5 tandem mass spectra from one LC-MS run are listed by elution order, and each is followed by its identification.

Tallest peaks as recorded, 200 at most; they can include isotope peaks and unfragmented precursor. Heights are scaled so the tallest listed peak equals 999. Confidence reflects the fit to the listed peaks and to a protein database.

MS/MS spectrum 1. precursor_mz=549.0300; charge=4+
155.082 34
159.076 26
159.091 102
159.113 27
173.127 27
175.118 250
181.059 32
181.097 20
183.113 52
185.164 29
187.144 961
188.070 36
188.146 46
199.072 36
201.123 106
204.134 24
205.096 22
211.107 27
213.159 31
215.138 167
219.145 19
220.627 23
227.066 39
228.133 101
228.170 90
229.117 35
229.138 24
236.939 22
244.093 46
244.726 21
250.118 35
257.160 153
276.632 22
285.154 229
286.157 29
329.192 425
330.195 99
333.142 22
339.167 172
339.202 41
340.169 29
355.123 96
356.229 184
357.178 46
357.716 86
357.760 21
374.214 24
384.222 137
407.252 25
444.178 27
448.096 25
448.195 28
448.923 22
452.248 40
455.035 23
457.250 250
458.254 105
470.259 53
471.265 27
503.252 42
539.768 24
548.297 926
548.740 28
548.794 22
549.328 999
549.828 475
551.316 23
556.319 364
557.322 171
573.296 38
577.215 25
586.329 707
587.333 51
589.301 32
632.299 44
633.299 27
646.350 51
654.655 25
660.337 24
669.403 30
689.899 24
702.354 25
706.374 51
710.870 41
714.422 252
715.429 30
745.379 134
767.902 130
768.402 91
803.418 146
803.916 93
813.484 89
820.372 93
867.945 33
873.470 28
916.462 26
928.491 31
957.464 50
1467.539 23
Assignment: TLEDQANEYRVKLEEAQR as its M+1 isotope, probability 0.90
Formula: C92H150N28O34; Protein match: Myosin-6 (MYH6, P13533); Order not shown by the fragments: T1-L2, E3-Q5, Y9-V11, A16-Q17
Identified fragments:
175.118	y1
187.144	a2
188.146	a2 13C
215.138	b2
374.214	y3
503.252	y4
556.319	y9-NH3++
632.299	y5
633.299	y5 13C
646.350	y10++
702.354	y11-NH3++
710.870	y11++
745.379	y6
767.902	y12++
768.402	y12++ 13C
803.418	y13++
803.916	y13++ 13C
873.470	y7
916.462	y15-NH3++

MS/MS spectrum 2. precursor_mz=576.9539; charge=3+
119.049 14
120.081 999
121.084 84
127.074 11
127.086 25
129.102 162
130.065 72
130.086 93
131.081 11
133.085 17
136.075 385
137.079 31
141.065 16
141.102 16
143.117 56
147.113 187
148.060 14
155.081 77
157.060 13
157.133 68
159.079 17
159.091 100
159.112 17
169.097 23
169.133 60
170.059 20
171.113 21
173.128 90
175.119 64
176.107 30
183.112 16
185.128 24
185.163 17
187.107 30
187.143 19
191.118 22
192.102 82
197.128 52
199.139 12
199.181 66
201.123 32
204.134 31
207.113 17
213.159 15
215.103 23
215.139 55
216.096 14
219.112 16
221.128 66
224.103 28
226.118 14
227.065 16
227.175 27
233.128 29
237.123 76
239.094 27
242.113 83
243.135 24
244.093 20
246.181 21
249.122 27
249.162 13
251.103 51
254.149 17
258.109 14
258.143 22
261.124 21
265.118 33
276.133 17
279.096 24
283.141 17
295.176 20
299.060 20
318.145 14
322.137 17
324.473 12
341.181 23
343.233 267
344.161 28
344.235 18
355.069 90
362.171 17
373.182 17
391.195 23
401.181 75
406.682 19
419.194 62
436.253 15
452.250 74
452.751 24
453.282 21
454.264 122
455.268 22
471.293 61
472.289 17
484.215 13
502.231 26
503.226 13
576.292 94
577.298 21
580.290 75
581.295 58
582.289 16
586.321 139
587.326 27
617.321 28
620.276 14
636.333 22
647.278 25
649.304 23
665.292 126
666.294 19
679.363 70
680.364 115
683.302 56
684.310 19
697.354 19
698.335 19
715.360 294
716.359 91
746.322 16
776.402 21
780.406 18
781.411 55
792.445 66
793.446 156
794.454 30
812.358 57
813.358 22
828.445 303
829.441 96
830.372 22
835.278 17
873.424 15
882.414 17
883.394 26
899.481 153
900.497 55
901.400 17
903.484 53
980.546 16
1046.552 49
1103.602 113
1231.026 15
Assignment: YTGPYTFALEDQPVK, probability 0.99
Formula: C81H117N17O25; Precursor error: -0.5 ppm; Protein match: Desmoglein-3 (DSG3, P32926); Order not shown by the fragments: Y1-T2, Y5-T6
Identified fragments:
120.081	immonium F
121.084	immonium F 13C
127.086	internal-GP-CO
129.102	y1-H2O
130.086	y1-NH3
136.075	immonium Y
137.079	immonium Y 13C
147.113	y1
155.081	internal-GP
157.133	internal-AL-CO
169.133	internal-PV-CO
185.128	internal-AL
191.118	internal-FA-CO
197.128	internal-PV
215.139	internal-LE-CO
216.096	internal-DQ-CO
219.112	internal-FA
221.128	internal-TF-CO
226.118	internal-QP
233.128	internal-PY-CO
237.123	a2
243.135	internal-LE
244.093	internal-DQ
246.181	y2
249.122	internal-TF
261.124	internal-PY
265.118	b2
318.145	internal-GPY
322.137	b3
343.233	y3
344.161	internal-PYT-H2O
344.235	y3 13C
362.171	internal-PYT
391.195	a4
401.181	b4-H2O
419.194	b4
453.282	y4-H2O
454.264	y4-NH3
455.268	y4-NH3 13C
471.293	y4
586.321	y5
587.326	y5 13C
665.292	b6-H2O
666.294	b6-H2O 13C
683.302	b6
684.310	b6 13C
697.354	y6-H2O
698.335	y6-NH3
715.360	y6
716.359	y6 13C
812.358	b7-H2O
813.358	b7-H2O 13C
828.445	y7
829.441	y7 13C
830.372	b7
883.394	b8-H2O
899.481	y8
901.400	b8
1046.552	y9

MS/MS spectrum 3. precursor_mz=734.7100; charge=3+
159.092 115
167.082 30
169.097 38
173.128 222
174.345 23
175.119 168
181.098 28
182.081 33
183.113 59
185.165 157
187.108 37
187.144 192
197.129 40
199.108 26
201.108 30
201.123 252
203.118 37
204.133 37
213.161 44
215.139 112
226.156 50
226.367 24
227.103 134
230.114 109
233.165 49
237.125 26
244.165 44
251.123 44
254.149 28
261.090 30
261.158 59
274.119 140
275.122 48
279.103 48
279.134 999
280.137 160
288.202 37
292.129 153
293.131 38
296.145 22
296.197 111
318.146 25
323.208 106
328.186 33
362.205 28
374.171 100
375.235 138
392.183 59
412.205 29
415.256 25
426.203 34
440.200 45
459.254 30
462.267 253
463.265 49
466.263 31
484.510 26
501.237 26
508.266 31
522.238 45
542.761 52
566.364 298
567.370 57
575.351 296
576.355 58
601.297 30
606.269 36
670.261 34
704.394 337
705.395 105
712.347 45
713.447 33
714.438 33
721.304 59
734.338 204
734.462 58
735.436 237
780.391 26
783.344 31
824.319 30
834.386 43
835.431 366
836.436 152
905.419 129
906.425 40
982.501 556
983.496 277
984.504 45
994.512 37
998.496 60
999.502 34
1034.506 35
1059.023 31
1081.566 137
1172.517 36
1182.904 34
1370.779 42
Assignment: VTITRDTSASTAYMELSSLR, probability 0.99
Formula: C92H156N26O34S; Precursor error: +3.8 ppm; Protein match: Immunoglobulin heavy variable 1-3 (IGHV1-3, A0A0C4DH29); Order not shown by the fragments: V1-T2, I3-T4, R5-A12
Identified fragments:
173.128	a2
175.119	y1
183.113	b2-H2O
201.123	b2
288.202	y2
296.197	b3-H2O
375.235	y3
415.256	b4
462.267	y4
575.351	y5
576.355	y5 13C
704.394	y6
705.395	y6 13C
835.431	y7
836.436	y7 13C
998.496	y8
999.502	y8 13C

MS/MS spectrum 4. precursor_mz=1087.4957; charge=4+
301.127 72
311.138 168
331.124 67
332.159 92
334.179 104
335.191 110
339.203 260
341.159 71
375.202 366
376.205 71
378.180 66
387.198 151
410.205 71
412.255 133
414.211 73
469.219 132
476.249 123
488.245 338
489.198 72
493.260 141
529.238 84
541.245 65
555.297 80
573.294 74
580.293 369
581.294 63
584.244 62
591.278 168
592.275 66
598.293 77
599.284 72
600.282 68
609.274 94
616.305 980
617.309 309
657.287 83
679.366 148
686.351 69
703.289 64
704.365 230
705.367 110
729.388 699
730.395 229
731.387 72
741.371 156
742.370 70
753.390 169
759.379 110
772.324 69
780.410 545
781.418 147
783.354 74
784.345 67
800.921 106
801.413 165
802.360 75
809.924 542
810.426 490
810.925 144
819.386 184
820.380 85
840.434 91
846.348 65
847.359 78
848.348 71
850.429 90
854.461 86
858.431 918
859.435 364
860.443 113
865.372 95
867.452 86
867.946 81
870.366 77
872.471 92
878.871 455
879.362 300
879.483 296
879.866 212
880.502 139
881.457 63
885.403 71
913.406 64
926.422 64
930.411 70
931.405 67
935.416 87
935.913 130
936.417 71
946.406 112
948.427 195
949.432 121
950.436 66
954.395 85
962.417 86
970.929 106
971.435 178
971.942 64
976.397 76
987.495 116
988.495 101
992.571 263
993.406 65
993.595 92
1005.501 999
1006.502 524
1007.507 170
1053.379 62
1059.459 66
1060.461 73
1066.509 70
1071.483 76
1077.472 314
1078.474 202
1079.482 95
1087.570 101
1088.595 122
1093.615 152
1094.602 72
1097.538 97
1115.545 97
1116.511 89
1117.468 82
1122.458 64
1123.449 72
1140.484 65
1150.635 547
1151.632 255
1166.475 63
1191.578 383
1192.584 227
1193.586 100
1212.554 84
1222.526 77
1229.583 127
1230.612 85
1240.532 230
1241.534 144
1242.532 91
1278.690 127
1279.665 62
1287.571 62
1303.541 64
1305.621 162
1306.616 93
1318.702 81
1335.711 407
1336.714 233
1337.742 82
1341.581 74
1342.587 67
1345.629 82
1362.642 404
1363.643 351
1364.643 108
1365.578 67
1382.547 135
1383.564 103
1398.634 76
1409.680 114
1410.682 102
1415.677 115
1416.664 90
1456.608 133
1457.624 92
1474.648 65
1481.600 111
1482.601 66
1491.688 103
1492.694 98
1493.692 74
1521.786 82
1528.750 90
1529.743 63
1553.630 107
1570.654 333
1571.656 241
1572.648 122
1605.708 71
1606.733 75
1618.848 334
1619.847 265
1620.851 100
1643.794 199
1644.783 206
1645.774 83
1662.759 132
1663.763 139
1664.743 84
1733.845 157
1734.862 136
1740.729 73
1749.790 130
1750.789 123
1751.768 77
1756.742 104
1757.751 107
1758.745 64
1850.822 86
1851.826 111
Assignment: FQVTDLDEEYTDNWLAVYFFTSGNEGNWFEIQTDPR, probability 0.99
Formula: C199H272N46O65; Precursor error: +3.3 ppm; Protein match: Desmoglein-3 (DSG3, P32926); Order not shown by the fragments: F1-V3, L15-F20, G23-N24, D34-R36
Identified fragments:
301.127	internal-NW
311.138	internal-YF
331.124	internal-TDN
375.202	b3
376.205	b3 13C
387.198	y3
410.205	internal-VYF
414.211	internal-NWL
476.249	b4
488.245	y4
529.238	internal-DNWL
591.278	b5
598.293	y5-H2O
599.284	y5-NH3
616.305	y5
617.309	y5 13C
686.351	b6-H2O
704.365	b6
705.367	b6 13C
729.388	y6
730.395	y6 13C
802.360	b7-NH3
819.386	b7
858.431	y7
859.435	y7 13C
860.443	y7 13C2
930.411	b8-H2O
948.427	b8
949.432	b8 13C
950.436	b8 13C2
987.495	y8-H2O
988.495	y8-H2O 13C
1005.501	y8
1006.502	y8 13C
1007.507	y8 13C2
1059.459	b9-H2O
1060.461	b9-H2O 13C
1077.472	b9
1078.474	b9 13C
1079.482	b9 13C2
1191.578	y9
1192.584	y9 13C
1193.586	y9 13C2
1222.526	b10-H2O
1240.532	b10
1241.534	b10 13C
1242.532	b10 13C2
1305.621	y10
1306.616	y10 13C
1341.581	b11
1342.587	b11 13C
1345.629	y11-NH3
1362.642	y11
1363.643	y11 13C
1364.643	y11 13C2
1456.608	b12
1457.624	b12 13C
1474.648	y12-NH3
1491.688	y12
1492.694	y12 13C
1493.692	y12 13C2
1553.630	b13-NH3
1570.654	b13
1571.656	b13 13C
1572.648	b13 13C2
1662.759	y14
1663.763	y14 13C
1749.790	y15
1750.789	y15 13C
1756.742	b14
1757.751	b14 13C
1758.745	b14 13C2
1850.822	y16
1851.826	y16 13C

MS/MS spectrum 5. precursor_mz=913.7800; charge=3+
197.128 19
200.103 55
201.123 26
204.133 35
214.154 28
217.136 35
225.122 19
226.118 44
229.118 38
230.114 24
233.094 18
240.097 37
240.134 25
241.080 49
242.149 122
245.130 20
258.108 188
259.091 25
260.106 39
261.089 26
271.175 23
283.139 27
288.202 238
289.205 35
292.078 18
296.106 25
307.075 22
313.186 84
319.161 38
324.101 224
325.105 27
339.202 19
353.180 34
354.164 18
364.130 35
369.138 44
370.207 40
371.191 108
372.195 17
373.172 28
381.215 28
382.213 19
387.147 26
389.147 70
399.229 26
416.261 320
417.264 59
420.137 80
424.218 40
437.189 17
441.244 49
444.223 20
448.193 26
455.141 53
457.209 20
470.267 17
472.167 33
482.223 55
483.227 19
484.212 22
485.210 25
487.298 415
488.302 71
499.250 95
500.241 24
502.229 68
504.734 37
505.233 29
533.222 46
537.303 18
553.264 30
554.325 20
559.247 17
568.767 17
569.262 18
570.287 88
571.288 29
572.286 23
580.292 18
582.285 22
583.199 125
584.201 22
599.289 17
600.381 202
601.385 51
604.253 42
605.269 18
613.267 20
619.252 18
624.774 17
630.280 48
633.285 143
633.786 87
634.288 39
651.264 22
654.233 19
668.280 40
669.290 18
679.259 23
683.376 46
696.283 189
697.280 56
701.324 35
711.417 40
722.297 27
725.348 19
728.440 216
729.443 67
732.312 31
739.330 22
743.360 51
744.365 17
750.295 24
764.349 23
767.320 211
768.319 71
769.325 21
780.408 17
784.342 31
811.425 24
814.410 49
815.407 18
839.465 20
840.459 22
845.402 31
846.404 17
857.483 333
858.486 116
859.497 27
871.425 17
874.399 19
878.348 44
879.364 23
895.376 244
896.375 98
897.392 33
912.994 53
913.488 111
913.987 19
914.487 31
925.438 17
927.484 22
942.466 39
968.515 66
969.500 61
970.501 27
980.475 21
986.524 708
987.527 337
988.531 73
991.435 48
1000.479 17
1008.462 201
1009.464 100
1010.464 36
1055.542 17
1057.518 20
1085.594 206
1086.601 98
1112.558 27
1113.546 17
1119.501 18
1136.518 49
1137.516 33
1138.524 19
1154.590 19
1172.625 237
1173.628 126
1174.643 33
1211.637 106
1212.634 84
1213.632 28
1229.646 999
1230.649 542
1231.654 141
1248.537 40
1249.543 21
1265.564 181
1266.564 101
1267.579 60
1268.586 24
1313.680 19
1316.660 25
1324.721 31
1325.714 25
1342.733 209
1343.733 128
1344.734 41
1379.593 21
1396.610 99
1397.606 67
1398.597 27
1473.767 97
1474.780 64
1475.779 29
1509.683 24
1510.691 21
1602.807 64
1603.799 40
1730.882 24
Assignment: YC[Carbamidomethyl]MQLAQIQEMIGSVEEQLAQLR as its M+1 isotope, probability 0.90
Formula: C116H192N32O38S3; Protein match: Keratin, type I cytoskeletal 14 (KRT14, P02533); Order not shown by the fragments: Y1-C2, L22-R23
Identified fragments:
200.103	internal-AQ
201.123	internal-VE-CO
214.154	internal-QL-CO
217.136	internal-MI-CO
229.118	internal-VE
230.114	internal-QE-CO
233.094	internal-EM-CO
240.097	internal-QE-H2O
241.080	internal-EE-H2O
242.149	internal-QL
245.130	internal-MI
258.108	internal-QE
259.091	internal-EE
260.106	internal-MQ
261.089	internal-EM
271.175	y2-NH3
288.202	y2
289.205	y2 13C
292.078	internal-C[Carbamidomethyl]M
296.106	a2
313.186	internal-QLA
324.101	b2
325.105	b2 13C
353.180	internal-IQE-H2O
369.138	internal-EEQ-H2O
370.207	internal-QIQ
371.191	internal-IQE
372.195	internal-IQE 13C
373.172	internal-GSVE
387.147	internal-EEQ
389.147	internal-QEM
416.261	y3
417.264	y3 13C
420.137	internal-C[Carbamidomethyl]MQ
441.244	internal-QLAQ
444.223	internal-MQLA
455.141	b3
470.267	y4-NH3
487.298	y4
488.302	y4 13C
499.250	internal-QIQE
502.229	internal-IQEM
533.222	internal-C[Carbamidomethyl]MQL
583.199	b4
584.201	b4 13C
600.381	y5
601.385	y5 13C
679.259	b5-NH3
696.283	b5
697.280	b5 13C
711.417	y6-NH3
728.440	y6
729.443	y6 13C
739.330	a6
750.295	b6-NH3
767.320	b6
768.319	b6 13C
769.325	b6 13C2
839.465	y7-H2O
840.459	y7-NH3
857.483	y7
858.486	y7 13C
859.497	y7 13C2
878.348	b7-NH3
895.376	b7
896.375	b7 13C
968.515	y8-H2O
969.500	y8-NH3
970.501	y8-NH3 13C
986.524	y8
987.527	y8 13C
988.531	y8 13C2
991.435	b8-NH3
1008.462	b8
1009.464	b8 13C
1010.464	b8 13C2
1085.594	y9
1086.601	y9 13C
1119.501	b9-NH3
1136.518	b9
1137.516	b9 13C
1138.524	b9 13C2
1172.625	y10
1173.628	y10 13C
1211.637	y11-H2O
1212.634	y11-H2O 13C
1213.632	y11-H2O 13C2
1229.646	y11
1230.649	y11 13C
1231.654	y11 13C2
1248.537	b10-NH3
1249.543	b10-NH3 13C
1265.564	b10
1266.564	b10 13C
1324.721	y12-H2O
1325.714	y12-H2O 13C
1342.733	y12
1343.733	y12 13C
1344.734	y12 13C2
1396.610	b11
1397.606	b11 13C
1473.767	y13
1474.780	y13 13C
1475.779	y13 13C2
1509.683	b12
1510.691	b12 13C
1602.807	y14
1603.799	y14 13C
1730.882	y15

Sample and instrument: Sample origin: Homo sapiens. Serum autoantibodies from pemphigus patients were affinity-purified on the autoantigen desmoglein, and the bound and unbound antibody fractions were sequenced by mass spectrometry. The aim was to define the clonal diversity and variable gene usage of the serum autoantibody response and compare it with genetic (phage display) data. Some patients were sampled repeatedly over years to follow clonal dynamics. Sample details: material: serum antibodies; extract: desmoglein affinity-purified (bound) fraction; method: LC-MS/MS, Q Exactive Plus. Protein digestion was performed with trypsin. Fragmentation technique: HCD.